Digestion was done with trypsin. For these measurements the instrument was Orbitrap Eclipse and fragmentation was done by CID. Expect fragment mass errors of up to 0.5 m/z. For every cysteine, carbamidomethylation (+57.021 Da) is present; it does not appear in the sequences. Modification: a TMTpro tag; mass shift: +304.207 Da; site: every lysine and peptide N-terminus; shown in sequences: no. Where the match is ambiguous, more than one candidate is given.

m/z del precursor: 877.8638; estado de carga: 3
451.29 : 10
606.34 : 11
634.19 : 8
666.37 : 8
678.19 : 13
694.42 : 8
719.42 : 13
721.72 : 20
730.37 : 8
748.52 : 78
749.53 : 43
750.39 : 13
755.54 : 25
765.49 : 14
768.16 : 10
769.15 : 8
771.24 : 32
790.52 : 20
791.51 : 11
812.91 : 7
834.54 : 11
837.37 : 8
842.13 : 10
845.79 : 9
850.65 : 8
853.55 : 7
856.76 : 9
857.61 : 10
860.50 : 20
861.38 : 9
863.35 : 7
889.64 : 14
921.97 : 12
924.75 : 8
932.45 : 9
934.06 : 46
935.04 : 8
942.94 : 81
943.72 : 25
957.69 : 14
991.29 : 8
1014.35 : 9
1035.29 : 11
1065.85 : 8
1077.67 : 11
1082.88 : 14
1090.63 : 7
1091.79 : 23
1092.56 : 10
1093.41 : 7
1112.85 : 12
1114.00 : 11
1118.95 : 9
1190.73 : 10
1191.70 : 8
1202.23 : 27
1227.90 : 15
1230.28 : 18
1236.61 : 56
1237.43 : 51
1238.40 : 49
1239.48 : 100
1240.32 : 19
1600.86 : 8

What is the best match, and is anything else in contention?
1) TSILAVSDVSSSKPSIK 99%

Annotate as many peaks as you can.
451.29: y_1 +K, 748.52: y_4 +PSI, 678.19: y_7 2+ +SSK, 721.72: y_8 2+ +S, 771.24: y_9 2+ +V, 921.97: y_12 2+ +VSD, 606.34: b_3 +TSI, 719.42: b_4 +L, 790.52: b_5 +A, 889.64: b_6 +V, 1190.73: b_9 +SDV, 942.94: b_13 2+, 991.29: b_14 2+ +P, 730.37: y_4-H2O, 749.53: y_4 iso1, 791.51: b_5 iso1, 1191.70: b_9 iso1